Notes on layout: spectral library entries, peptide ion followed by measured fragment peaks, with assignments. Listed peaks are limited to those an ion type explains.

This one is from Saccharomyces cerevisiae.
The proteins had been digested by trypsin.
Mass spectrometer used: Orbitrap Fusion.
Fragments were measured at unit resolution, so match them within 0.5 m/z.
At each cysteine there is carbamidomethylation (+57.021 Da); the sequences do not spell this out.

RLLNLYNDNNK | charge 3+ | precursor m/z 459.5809
  136.05/150 (immonium Y)
  302.73/69 (y5++)
  305.82/114 (b5++)
  384.19/131 (y6++)
  387.33/490 (b6++)
  441.16/204 (y7++)
  444.33/91 (b7++)
  490.29/124 (y4+)
  497.41/233 (b4+)
  498.34/70 (b4+ iso1)
  587.28/62 (y5-NH3+)
  604.34/1000 (y5+)
  605.30/250 (y5+ iso1)
  610.45/724 (b5+)
  611.47/238 (b5+ iso1)
  750.38/38 (y6-NH3+)
  767.38/124 (y6+)
  768.38/45 (y6+ iso1)
  773.60/42 (b6+)
Estimated confidence: 99%